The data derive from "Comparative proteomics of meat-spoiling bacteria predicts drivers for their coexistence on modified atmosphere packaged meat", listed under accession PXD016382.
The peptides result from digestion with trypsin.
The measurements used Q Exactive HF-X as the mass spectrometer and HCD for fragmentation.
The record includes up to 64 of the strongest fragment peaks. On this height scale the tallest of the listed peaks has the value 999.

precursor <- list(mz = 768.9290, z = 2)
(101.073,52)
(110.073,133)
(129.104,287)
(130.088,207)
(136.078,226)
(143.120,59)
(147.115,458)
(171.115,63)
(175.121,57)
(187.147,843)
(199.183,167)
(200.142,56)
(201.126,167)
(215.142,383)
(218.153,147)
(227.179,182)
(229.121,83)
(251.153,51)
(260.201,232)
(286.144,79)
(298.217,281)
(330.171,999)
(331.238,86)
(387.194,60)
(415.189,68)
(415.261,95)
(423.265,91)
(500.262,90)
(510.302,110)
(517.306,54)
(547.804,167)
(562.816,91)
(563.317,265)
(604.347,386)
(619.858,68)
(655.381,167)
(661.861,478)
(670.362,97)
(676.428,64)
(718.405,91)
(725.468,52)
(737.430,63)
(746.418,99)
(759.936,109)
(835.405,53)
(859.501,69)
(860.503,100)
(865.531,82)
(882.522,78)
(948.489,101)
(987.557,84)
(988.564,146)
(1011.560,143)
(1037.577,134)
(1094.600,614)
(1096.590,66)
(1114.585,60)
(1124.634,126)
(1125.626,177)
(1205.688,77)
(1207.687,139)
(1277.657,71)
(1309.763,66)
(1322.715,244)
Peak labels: 129.10 [y1-H2O], 130.09 [y1-NH3], 136.08 [Y immonium], 143.12 [internal IG-CO], 147.12 [y1], 171.12 [internal IG], 187.15 [a2], 201.13 [internal LS], 215.14 [b2], 229.12 [internal LD], 260.20 [y2], 286.14 [internal DIG], 330.17 [b3], 423.27 [y3], 510.30 [y4], 547.80 [y10++], 604.35 [y11++], 661.86 [y12++], 718.41 [y13++], 737.43 [y6], 865.53 [y7], 1037.58 [y9], 1094.60 [y10], 1114.59 [b11], 1207.69 [y11], 1277.66 [b12], 1322.72 [y12]
Top hit: TLDIGGDKNLSYLK (very high)
Modifications: none | Theoretical neutral mass: 1535.8195 Da | Intensity explained: 64% | Backbone bonds with an ion: 11 of 13 | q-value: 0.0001 | Precursor neutral mass: 1535.843 Da | Residues the ladder does not order: G6-D7, N9-L10
Probably co-isolated: LIALHQITQGELAK, charge 2, m/z 767.96; its peaks: 218.15 [y2], 227.18 [b2], 298.22 [b3], 331.24 [y3], 517.31 [y5], 676.43 [b6], 746.42 [y7], 859.50 [y8], 987.56 [y9]